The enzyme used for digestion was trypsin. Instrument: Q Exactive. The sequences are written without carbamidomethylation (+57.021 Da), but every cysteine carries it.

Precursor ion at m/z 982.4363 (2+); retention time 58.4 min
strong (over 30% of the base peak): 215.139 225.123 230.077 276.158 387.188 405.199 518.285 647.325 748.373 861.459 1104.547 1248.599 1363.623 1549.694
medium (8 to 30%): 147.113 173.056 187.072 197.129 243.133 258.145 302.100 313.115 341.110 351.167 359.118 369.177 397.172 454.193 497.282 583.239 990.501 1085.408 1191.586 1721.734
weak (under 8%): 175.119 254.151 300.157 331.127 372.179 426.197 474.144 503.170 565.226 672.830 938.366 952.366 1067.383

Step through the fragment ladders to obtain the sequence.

Precursor m/z 982.4363 at 2+ works out to 1962.858 Da neutral mass.

In the y series, reading runs from the C-terminus and begins at water plus a proton (19.018):
y1 147.113: +128.095 = K
y2 276.158: +129.045 = E
y3 405.199: +129.041 = E
y4 518.285: +113.086 = L/I
y5 647.325: +129.040 = E
y6 748.373: +101.048 = T
y7 861.459: +113.086 = L/I
y8 990.501: +129.042 = E
y9 1104.547: +114.046 = N
y10 1191.586: +87.039 = S
y11 1248.599: +57.013 = G
y12 1363.623: +115.024 = D
y? 1549.694: +186.071 = tentatively W, or A + D, or E + G, order unknown
y? 1721.734: +172.040 = tentatively D + G, order unknown
Subtract the last y ion from the whole peptide (MH+): 242.13 = tentatively E + L/I, or K + N, order unknown

b series, read from the N-terminus, beginning at a proton (1.007):
b2 243.133: +242.126 = tentatively E + L/I, or K + N, order unknown
b3 300.157: +57.024 = G

Given the precursor mass, the b ion at 300.157 and the y ion at 1549.694 break bonds that are 115.02 apart: D

Partial sequence: {242.126}GD{186.071}DGSNELTELEEK. I and L are not distinguished.

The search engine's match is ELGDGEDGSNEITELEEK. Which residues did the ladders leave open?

EL weighs 242.127, for the gap of 242.126.
GE weighs 186.064, for the gap of 186.071.
Its calculated mass is 1962.854 Da, and the precursor gives 1962.858.

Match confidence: 0.99
Labelled peaks:
mz,ion
147.113,y1
173.056,int. GD
187.072,int. GE
215.139,a2
225.123,b2-H2O
230.077,int. GDG
243.133,b2
258.145,y2-H2O
276.158,y2
300.157,b3
302.100,int. DGE
313.115,int. SNE-H2O
331.127,int. SNE
359.118,int. GDGE
372.179,int. ELE
387.188,y3-H2O
397.172,b4-H2O
405.199,y3
454.193,b5-H2O
518.285,y4
583.239,b6-H2O
647.325,y5
748.373,y6
861.459,y7
990.501,y8
1085.408,b11-H2O
1104.547,y9
1191.586,y10
1248.599,y11
1363.623,y12
1549.694,y14
1721.734,y16